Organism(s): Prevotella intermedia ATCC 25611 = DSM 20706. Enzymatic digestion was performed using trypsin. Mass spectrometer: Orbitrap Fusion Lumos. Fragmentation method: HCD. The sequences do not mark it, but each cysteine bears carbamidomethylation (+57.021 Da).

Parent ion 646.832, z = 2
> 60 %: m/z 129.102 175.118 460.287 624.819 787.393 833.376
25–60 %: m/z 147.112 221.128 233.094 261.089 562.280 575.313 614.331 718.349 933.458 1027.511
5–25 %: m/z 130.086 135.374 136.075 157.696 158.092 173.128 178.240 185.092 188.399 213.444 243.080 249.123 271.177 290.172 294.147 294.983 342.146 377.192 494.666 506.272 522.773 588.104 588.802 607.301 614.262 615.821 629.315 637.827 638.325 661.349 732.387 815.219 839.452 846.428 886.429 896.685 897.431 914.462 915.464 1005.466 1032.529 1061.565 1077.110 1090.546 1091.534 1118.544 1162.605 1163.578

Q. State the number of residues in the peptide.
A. 11 residues long.

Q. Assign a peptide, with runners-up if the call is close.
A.
* TFTRPDDATLR (0.99)

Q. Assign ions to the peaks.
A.
m/z 175.118: y(1)
m/z 460.287: y(4)
m/z 575.313: y(5)
m/z 787.393: y(7)
m/z 522.773: y(9)^2
m/z 249.123: b(2)
m/z 506.272: b(4)
m/z 718.349: b(6)
m/z 833.376: b(7)
m/z 1005.466: b(9)
m/z 1118.544: b(10)
m/z 158.092: y(1)-NH3
m/z 271.177: y(2)-NH3
m/z 1027.511: y(9)-NH3
m/z 221.128: a(2)
m/z 1090.546: a(10)
m/z 637.827: precursor-H2O^2
m/z 638.325: precursor-H2O^2 iso1

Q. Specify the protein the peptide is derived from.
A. Multifunctional fusion protein (msrB, A0A0T7ANR0), residues 72 to 82 (other genes whose proteins hold it: 1).

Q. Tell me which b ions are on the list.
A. b2, b4, b6, b7, b9 and b10.

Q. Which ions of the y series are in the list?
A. y1, y4, y5, y7 and y9.